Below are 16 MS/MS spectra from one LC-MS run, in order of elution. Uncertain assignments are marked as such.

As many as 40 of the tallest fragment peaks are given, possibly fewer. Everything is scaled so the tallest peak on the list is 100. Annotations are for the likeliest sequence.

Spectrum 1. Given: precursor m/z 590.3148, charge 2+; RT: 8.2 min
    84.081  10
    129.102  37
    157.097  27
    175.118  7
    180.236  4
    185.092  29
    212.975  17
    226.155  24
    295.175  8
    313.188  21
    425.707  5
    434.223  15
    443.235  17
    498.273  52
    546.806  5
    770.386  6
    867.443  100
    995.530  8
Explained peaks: y1 (175.118), y4 (443.235), y7 (770.386), y8 (867.443), y8 2+ (434.223), y9 (995.530), y9 2+ (498.273), y10 2+ (546.806), b2 (185.092), b3 (313.188), y8-NH3 2+ (425.707), b3-H2O (295.175), a2 (157.097), int(PK) (226.155), imm(K-NH3) (84.081)
Best candidate: SPKPQAQPGNR - 99%
Elemental formula: C49H82N18O16
Calculated mass: 1178.6156 Da
Organism: Bos taurus

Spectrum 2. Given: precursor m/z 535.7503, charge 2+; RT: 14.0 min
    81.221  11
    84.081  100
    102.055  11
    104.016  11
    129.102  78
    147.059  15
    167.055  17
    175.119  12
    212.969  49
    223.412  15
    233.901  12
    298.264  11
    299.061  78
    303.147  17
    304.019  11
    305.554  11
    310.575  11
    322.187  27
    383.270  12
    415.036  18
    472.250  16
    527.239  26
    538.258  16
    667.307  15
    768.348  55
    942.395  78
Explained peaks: y1 (175.119), y2 (322.187), y4 (538.258), y5 (667.307), y6 (768.348), y7 (942.395), b2 (303.147), precursor-NH3 2+ (527.239), imm(K-NH3) (84.081), imm(E) (102.055)
Best candidate: KC[+71.0371]TESEFR - 99%
Elemental formula: C44H71N13O16S
Calculated mass: 1069.4862 Da
Organism: Bos taurus

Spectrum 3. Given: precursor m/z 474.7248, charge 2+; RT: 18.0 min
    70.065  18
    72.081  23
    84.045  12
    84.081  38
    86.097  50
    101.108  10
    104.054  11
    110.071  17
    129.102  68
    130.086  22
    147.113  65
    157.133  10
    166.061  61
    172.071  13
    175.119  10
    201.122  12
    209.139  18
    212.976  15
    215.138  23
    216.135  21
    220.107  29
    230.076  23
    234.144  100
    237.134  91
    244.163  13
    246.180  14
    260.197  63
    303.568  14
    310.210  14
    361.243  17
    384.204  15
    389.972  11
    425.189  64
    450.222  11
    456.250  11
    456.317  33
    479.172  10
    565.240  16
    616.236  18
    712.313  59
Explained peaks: y1 (147.113), y2 (234.144), y4 (450.222), y5 (565.240), y6 (712.313), y7 2+ (425.189), b2 (237.134), b3 (384.204), y1-H2O (129.102), y1-NH3 (130.086), y2-H2O (216.135), a2 (209.139), imm(V) (72.081), imm(K-NH3) (84.081), imm(K) (101.108), imm(H) (110.071)
Best candidate: VHFDTDSK - 99%
Elemental formula: C41H61N11O15
Calculated mass: 947.4349 Da
Organism: Bos taurus

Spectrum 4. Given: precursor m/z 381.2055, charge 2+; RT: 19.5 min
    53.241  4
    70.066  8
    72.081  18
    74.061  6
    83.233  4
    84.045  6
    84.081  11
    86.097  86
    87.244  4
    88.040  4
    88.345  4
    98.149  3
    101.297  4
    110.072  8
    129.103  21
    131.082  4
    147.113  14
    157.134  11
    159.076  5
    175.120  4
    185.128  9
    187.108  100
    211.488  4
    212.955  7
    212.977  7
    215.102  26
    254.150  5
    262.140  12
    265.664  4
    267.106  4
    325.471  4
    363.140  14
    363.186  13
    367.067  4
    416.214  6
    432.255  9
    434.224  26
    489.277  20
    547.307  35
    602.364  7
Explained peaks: y1 (147.113), y2 (262.140), y3 (363.186), y4 (434.224), y5 (547.307), b2 (215.102), y1-H2O (129.103), y4-H2O (416.214), a1 (88.040), a2 (187.108), int(IA-CO) (157.134), int(IA) (185.128), imm(V) (72.081), imm(T) (74.061), imm(K-NH3) (84.081), imm(L/I) (86.097)
Best candidate: DVIATDK - 99%
Elemental formula: C32H56N8O13
Calculated mass: 760.3967 Da
Organism: Bos taurus

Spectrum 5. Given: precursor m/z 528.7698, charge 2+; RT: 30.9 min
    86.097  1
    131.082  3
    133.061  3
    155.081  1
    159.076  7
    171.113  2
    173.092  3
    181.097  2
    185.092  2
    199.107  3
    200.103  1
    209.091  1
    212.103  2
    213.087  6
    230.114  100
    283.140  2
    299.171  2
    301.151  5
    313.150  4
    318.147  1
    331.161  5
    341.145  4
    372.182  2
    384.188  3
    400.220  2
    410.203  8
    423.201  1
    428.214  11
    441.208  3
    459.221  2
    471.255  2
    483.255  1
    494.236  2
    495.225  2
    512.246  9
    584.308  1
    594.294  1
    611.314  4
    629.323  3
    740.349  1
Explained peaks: y2 (173.092), b2 (200.103), b3 (301.151), b5 (459.221), y2-H2O (155.081), b3-H2O (283.140), b5-H2O (441.208), b6-H2O (512.246)
Best candidate: AQTASAPSAVGP - 90%
Elemental formula: C44H73N13O17
Calculated mass: 1055.5247 Da
Organism: Bos taurus

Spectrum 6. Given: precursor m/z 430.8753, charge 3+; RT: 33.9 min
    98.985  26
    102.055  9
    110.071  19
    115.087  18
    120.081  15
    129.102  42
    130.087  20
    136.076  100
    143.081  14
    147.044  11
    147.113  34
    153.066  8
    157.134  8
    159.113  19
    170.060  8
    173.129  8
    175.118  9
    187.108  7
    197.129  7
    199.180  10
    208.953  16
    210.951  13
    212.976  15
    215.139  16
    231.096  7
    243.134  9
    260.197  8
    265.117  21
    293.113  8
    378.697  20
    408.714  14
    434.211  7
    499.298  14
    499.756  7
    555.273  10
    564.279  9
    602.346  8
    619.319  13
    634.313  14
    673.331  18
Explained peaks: y1 (147.113), y5 (619.319), y6 2+ (378.697), y8 2+ (499.756), y9 2+ (564.279), b2 (293.113), y1-H2O (129.102), y1-NH3 (130.087), y7-H2O 2+ (434.211), y9-H2O 2+ (555.273), a2 (265.117), int(EI-CO) (215.139), int(EI) (243.134), imm(E) (102.055), imm(H) (110.071), imm(Y) (136.076)
Best candidate: YEIEHC[+71.0371]LANK - 99%
Elemental formula: C56H87N15O18S
Calculated mass: 1289.6074 Da
Organism: Bos taurus

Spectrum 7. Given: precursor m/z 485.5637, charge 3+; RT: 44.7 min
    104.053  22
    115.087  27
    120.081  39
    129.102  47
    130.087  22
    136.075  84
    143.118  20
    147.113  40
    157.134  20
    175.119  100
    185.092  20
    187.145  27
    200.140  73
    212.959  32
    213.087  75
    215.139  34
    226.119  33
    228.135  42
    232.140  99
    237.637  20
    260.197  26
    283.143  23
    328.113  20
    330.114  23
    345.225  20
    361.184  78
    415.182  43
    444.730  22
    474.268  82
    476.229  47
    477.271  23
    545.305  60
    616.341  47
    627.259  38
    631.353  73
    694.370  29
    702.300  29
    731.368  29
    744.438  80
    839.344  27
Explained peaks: y1 (175.119), y2 (232.140), y3 (361.184), y4 (474.268), y4 2+ (237.637), y5 (545.305), y6 (616.341), y7 (731.368), b4 (415.182), b6 (627.259), b8 (839.344), a2 (143.118), int(DPD) (328.113)
Best candidate: LGEDPDPDAAIEGR - 99%
Elemental formula: C60H95N17O25
Calculated mass: 1453.6685 Da
Organism: Bos taurus

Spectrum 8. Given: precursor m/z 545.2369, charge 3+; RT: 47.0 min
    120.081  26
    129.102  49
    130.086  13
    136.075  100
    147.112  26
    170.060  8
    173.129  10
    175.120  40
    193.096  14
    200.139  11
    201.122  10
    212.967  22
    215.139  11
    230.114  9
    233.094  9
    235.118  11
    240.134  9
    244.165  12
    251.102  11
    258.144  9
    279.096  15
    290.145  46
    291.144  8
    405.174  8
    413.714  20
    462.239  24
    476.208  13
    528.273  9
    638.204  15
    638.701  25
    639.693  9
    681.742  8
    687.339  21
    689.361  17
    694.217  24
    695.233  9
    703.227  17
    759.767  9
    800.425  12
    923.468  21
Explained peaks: y1 (147.112), y5 (689.361), y6 2+ (413.714), y7 (923.468), y7 2+ (462.239), b2 (279.096), y1-H2O (129.102), y1-NH3 (130.086), y2-H2O (258.144), a2 (251.102), imm(Y) (136.075)
Best candidate: YDMDADPHWVQEK - 90%
Elemental formula: C72H100N18O24S
Calculated mass: 1632.6879 Da
Organism: Bos taurus

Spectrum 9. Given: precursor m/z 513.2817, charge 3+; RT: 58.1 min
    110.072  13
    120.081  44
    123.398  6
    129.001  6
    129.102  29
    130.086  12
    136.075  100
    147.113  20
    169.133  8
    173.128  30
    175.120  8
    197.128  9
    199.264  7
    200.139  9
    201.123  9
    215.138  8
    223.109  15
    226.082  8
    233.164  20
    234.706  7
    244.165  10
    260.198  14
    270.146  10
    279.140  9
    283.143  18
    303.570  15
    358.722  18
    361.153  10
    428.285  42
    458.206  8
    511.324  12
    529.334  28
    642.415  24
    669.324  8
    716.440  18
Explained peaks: y1 (147.113), y2 (260.198), y4 (428.285), y5 (529.334), y6 (642.415), b3 (361.153), y1-H2O (129.102), y1-NH3 (130.086), y5-H2O (511.324), int(IT-H2O) (197.128), int(IT) (215.138), int(TPA) (270.146), imm(Y) (136.075)
Best candidate: VNM[+15.9949]ITASYITPALK - 90%
Elemental formula: C69H116N16O21S
Calculated mass: 1536.8222 Da
Organism: Bos taurus

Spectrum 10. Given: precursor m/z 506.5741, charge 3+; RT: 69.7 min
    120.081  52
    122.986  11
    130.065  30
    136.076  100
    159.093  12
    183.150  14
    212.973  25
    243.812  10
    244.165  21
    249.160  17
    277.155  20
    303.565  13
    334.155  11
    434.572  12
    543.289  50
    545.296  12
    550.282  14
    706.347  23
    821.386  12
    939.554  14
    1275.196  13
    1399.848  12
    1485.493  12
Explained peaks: y2 (244.165), y5 (543.289), y6 (706.347), y7 (821.386), b2 (277.155), a2 (249.160), int(FW) (334.155), imm(F) (120.081), imm(Y) (136.076), imm(W) (159.093)
Best candidate: YLFWSDYGQNPK - 90%
Elemental formula: C73H96N16O20
Calculated mass: 1516.6987 Da
Organism: Bos taurus

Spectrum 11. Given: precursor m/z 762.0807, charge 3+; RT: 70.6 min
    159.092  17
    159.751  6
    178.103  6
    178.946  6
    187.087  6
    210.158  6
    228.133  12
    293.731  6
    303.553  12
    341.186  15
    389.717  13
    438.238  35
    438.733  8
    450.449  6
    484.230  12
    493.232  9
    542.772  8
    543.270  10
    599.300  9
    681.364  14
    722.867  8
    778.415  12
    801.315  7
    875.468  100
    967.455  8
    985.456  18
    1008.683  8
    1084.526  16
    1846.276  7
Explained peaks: y7 (681.364), y7 2+ (341.186), y8 (778.415), y8 2+ (389.717), y9 (875.468), y9 2+ (438.238), b11 (985.456), b12 (1084.526)
Best candidate: QASLSPAGDSAVLVLPPPPSPGAR - 60%

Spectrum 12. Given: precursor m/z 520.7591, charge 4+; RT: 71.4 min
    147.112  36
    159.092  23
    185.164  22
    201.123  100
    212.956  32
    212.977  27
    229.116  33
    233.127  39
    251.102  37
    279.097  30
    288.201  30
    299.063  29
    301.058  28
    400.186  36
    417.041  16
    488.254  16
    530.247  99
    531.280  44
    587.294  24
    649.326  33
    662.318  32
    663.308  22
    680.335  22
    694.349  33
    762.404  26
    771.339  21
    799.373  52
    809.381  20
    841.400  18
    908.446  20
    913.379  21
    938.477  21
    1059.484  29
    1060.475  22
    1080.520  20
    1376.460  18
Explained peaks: y1 (147.112), y5 (662.318), y6 (799.373), y6 2+ (400.186), y8 (1059.484), y8 2+ (530.247), b5 (680.335), b6 (809.381), b7 (908.446), b5-NH3 (663.308), imm(W) (159.092)
Best candidate: KFFQEEVIPYHAEWEK - 90%
Elemental formula: C100H138N22O27
Calculated mass: 2079.0102 Da
Organism: Bos taurus

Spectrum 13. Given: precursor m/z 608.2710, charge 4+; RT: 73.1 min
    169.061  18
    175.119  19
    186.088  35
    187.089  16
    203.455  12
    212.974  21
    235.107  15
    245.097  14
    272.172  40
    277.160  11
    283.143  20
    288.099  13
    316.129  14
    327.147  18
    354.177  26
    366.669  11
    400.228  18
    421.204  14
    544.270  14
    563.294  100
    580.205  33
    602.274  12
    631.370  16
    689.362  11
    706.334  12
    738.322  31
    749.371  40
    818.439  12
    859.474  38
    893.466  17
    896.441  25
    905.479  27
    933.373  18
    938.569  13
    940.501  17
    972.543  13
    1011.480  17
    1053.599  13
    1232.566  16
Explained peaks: y1 (175.119), y2 (272.172), y3 (400.228), y4 (563.294), y5 (749.371), y6 (896.441), y7 (1011.480), y11 2+ (738.322), b3-H2O (327.147), int(GGA) (186.088), int(QPG) (283.143), int(PGGAA) (354.177), int(PM[+15.9949]GYD) (580.205)
Best candidate: GTWEQPGGAAPM[+15.9949]GYDFWYQPR - 90%
Elemental formula: C112H148N28O32S
Calculated mass: 2429.0535 Da
Organism: Bos taurus

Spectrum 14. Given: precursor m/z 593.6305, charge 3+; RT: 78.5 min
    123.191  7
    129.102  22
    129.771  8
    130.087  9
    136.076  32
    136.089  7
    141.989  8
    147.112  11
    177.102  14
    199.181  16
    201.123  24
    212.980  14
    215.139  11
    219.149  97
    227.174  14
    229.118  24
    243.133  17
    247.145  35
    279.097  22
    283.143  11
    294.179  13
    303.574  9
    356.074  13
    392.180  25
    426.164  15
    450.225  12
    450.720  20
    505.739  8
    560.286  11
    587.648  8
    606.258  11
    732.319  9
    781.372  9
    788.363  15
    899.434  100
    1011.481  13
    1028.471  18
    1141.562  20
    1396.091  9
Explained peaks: y1 (147.112), y2 (294.179), y4 (560.286), y7 (899.434), y7 2+ (450.225), y8 (1028.471), y9 (1141.562), b2 (247.145), y1-H2O (129.102), y1-NH3 (130.087), y8-H2O 2+ (505.739), a2 (219.149), int(IL-CO) (199.181), int(DI-CO) (201.123), int(LE-CO) (215.139), int(IL) (227.174), int(DI) (229.118), int(LE) (243.133), int(YD) (279.097), int(YDI) (392.180), int(FYD) (426.164), int(PQNHE) (606.258), imm(Y) (136.076)
Best candidate: VFYDILEPQNHEFK - 99%
Elemental formula: C84H119N19O24
Calculated mass: 1777.8675 Da
Organism: Bos taurus

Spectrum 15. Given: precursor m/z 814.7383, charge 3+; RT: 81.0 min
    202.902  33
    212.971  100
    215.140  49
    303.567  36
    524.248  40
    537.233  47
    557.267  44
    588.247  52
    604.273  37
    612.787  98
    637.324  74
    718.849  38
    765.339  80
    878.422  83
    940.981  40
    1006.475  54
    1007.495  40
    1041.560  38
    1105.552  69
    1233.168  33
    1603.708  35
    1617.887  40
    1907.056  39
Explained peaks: y4 (537.233), y6 (765.339), y7 (878.422), y8 (1006.475), y9 (1105.552), b5 (524.248), b6 (637.324), b11 2+ (612.787), b13 2+ (718.849), b11-NH3 2+ (604.273), a2 (215.140)
Best candidate: LESGHLPSM[+15.9949]QQLVQILDNEM[+15.9949]K - 90%
Elemental formula: C103H172N28O36S2
Calculated mass: 2441.1930 Da
Organism: Bos taurus

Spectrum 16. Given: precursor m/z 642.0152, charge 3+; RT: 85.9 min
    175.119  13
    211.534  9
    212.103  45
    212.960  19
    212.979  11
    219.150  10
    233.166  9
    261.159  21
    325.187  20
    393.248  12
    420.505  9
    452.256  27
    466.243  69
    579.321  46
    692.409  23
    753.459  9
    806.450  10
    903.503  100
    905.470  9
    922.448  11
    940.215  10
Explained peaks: y1 (175.119), y4 (466.243), y5 (579.321), y6 (692.409), y7 (806.450), y8 (903.503), y8 2+ (452.256), int(PN) (212.103), int(IF-CO) (233.166), int(IF) (261.159), int(PNL) (325.187)
Best candidate: ASENIFLFVPNLIGYAR - 90%
Elemental formula: C91H138N22O24
Calculated mass: 1923.0254 Da
Organism: Bos taurus

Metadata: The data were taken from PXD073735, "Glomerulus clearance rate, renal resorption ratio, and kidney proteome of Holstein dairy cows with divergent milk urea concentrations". The sample under study is from Bos taurus. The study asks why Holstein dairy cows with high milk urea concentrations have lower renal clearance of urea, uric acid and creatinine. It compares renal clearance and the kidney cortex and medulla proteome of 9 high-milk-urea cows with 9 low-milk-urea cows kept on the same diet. Digest: trypsin. The data come from Q Exactive HF.